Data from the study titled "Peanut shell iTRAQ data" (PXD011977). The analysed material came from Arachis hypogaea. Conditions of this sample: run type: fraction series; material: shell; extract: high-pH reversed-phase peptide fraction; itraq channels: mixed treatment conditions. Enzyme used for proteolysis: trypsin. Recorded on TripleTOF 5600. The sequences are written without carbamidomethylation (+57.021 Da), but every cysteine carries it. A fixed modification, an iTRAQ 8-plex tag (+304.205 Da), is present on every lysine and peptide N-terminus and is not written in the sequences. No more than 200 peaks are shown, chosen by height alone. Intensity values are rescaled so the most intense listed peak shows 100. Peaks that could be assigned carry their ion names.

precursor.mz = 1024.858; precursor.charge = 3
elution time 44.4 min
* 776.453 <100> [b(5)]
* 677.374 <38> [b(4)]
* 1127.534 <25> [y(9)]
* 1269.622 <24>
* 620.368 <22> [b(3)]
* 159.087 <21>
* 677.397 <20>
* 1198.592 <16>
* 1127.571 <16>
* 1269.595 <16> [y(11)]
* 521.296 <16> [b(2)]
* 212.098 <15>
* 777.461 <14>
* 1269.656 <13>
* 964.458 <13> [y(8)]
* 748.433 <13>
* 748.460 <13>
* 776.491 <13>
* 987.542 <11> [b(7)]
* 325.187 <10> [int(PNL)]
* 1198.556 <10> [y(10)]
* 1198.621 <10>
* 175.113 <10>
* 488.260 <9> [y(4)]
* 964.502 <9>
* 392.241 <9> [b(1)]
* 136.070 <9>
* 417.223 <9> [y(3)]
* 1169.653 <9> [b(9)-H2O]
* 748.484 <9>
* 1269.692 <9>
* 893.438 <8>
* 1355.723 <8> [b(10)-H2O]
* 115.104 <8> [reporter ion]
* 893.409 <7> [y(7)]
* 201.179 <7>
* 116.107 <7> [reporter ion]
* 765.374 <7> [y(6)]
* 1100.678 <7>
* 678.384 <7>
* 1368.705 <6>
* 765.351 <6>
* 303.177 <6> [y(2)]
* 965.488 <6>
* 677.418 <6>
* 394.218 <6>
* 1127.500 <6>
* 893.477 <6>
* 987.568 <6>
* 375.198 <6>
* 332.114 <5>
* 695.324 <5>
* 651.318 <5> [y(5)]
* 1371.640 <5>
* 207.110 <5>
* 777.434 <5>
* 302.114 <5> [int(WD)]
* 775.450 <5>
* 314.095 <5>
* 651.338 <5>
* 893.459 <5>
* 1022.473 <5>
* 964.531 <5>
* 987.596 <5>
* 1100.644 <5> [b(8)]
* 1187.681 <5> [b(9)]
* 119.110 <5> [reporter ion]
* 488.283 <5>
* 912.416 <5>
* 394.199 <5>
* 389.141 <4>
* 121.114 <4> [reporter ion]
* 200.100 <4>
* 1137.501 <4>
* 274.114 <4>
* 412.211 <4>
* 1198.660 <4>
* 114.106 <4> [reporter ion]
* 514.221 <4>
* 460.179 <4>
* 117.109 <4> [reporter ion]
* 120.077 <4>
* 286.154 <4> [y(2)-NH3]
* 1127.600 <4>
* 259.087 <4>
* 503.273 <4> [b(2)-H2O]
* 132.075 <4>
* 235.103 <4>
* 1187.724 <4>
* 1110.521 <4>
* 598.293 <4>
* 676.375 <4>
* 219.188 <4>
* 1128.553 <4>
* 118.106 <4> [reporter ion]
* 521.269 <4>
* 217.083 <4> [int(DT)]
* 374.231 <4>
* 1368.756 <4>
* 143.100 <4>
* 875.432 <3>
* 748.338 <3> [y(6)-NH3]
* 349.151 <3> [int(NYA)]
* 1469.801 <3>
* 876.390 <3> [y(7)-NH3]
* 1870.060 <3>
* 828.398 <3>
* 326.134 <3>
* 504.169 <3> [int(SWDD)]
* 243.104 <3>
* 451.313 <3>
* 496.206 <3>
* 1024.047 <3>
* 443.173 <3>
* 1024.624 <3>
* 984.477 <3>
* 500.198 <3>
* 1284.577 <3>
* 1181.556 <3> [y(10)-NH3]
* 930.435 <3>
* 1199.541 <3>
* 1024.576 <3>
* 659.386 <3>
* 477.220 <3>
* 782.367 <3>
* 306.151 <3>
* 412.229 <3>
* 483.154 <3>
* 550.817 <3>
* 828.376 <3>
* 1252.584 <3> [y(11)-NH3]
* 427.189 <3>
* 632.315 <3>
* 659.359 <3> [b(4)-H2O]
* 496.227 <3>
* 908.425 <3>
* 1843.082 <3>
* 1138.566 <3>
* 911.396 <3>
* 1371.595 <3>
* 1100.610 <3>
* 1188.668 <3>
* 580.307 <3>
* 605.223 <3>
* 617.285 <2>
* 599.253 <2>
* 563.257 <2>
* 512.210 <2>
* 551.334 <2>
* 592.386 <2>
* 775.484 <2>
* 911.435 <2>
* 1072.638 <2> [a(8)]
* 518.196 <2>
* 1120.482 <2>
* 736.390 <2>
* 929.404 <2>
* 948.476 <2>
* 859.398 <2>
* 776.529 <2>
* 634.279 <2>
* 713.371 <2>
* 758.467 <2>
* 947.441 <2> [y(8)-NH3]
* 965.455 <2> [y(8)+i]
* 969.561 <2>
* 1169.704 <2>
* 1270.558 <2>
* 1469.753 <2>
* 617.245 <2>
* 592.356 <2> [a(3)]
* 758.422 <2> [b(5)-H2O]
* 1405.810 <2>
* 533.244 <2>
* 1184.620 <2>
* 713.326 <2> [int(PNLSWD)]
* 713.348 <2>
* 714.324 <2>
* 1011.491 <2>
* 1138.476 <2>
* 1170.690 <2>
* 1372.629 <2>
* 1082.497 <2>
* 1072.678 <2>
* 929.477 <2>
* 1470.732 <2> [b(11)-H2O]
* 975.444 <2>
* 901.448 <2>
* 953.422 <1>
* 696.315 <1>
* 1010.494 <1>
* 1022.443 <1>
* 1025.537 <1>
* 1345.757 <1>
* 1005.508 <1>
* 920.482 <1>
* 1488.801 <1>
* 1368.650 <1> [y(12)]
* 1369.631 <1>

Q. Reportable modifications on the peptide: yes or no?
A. No, nothing to report.

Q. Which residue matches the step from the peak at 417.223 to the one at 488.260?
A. Subtraction gives 71.037, which matches the residue mass of alanine (A) (71.037).

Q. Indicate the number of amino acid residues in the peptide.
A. Length: 25 residues.

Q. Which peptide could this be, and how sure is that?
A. SEVGVPNLSWDDTVAAYAQNYANQR, 99%

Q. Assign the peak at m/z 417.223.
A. The identity of the m/z 417.223 peak is y(3): the last 3 residues (NQR), charge 1+.